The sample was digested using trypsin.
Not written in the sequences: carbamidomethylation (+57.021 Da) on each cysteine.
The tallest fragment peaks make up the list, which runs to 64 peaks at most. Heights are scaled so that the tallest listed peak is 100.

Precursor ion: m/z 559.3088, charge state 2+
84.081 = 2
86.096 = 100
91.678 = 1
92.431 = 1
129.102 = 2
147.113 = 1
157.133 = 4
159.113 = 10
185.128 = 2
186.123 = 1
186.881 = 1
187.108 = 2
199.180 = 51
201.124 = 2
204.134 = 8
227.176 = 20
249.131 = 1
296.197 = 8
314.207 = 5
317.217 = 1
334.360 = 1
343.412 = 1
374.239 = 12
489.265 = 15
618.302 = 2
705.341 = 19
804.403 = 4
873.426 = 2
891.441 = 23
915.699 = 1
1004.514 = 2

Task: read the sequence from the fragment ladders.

Precursor m/z 559.3088 at 2+ works out to 1116.603 Da neutral mass.

y-ion ladder, read starting at the C-terminus, from H2O plus a proton (19.018):
y1 147.113: +128.095 = K
y2 204.134: +57.021 = G
y3 317.217: +113.083 = L/I
y4 374.239: +57.022 = G
y5 489.265: +115.026 = perhaps D
y6 618.302: +129.037 = E
y7 705.341: +87.039 = S
y8 804.403: +99.062 = V
y9 891.441: +87.038 = S
y10 1004.514: +113.073 = L/I
Going from the last y ion to the whole peptide (MH+): 113.10 = L/I

b ions read from the N-terminal end; the starting point is a proton (1.007):
b2 227.176: +226.169 = perhaps L/I + L/I
b3 314.207: +87.031 = S

So far the sequence reads LLSVSE[gap 115.026]GLGK, with masses in place of the unread parts. Leu and Ile weigh the same, so both are written L.

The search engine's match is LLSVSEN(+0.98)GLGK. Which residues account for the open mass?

N(+0.98) accounts for the 115.026 gap (calc. 115.027).
Calculated mass 1116.603 Da; observed 1116.603 Da.

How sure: 0.99
Peaks accounted for: 86.10: imm L/I; 199.18: a2; 891.44: y9; 227.18: b2; 705.34: y7; 489.27: y5; 374.24: y4; 296.20: b3-H2O; 204.13: y2; 314.21: b3; 804.40: y8; 129.10: y1-H2O; 618.30: y6; 187.11: y2-NH3; 84.08: imm K-NH3; 201.12: internal LS; 873.43: y9-H2O; 1004.51: y10; 186.12: y2-H2O; 147.11: y1; 317.22: y3